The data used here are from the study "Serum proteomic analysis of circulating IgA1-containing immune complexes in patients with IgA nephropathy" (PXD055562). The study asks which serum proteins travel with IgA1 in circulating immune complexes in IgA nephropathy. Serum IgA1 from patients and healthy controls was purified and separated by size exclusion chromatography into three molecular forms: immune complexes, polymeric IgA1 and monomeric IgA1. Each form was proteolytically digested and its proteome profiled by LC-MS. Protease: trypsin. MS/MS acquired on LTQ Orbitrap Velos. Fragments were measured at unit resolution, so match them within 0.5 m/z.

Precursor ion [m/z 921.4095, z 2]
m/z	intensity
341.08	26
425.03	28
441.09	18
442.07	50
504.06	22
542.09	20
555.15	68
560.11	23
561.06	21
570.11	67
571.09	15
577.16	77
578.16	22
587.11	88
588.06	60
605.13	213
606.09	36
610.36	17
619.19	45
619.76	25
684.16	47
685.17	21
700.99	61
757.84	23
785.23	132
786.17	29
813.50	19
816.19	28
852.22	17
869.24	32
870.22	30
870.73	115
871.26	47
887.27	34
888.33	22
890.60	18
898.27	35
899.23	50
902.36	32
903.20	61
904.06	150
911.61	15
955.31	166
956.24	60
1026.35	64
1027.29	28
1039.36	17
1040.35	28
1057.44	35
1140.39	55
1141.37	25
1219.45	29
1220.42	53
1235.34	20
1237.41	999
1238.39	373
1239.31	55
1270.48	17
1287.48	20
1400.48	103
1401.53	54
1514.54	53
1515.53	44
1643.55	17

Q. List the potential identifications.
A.
1. TPENYPNAGLTENYCR (99%)

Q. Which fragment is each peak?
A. {"y3": 441.09, "y4": 555.15, "y6": 785.23, "y7": 898.27, "y8": 955.31, "y9": 1026.35, "y11": 1237.41, "y11^2": 619.19, "y12": 1400.48, "y13": 1514.54, "y13^2": 757.84, "y14": 1643.55, "y15^2": 870.73, "b4": 442.07, "b5": 605.13, "b7": 816.19, "b8": 887.27, "b10": 1057.44, "b12": 1287.48, "b13": 1401.53, "y11-H2O": 1219.45, "y11-NH3": 1220.42, "b4-NH3": 425.03, "b5-H2O": 587.11, "b8-H2O": 869.24, "b10-H2O": 1039.36, "b10-NH3": 1040.35, "b12-NH3": 1270.48, "a5": 577.16, "b5 M+1": 606.09, "y6 M+1": 786.17, "b8 M+1": 888.33, "y8 M+1": 956.24, "y9 M+1": 1027.29, "y11 M+1": 1238.39, "y13 M+1": 1515.53}

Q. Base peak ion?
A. That's y11 at m/z 1237.41, in other words the last 11 residues (PNAGLTENYCR), charge 1+.

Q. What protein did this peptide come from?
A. Apolipoprotein(a) (LPA, P08519), residues 1537 to 1552.

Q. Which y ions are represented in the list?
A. y3, y4, y6, y7, y8, y9, y11, y12, y13, y14 and y15.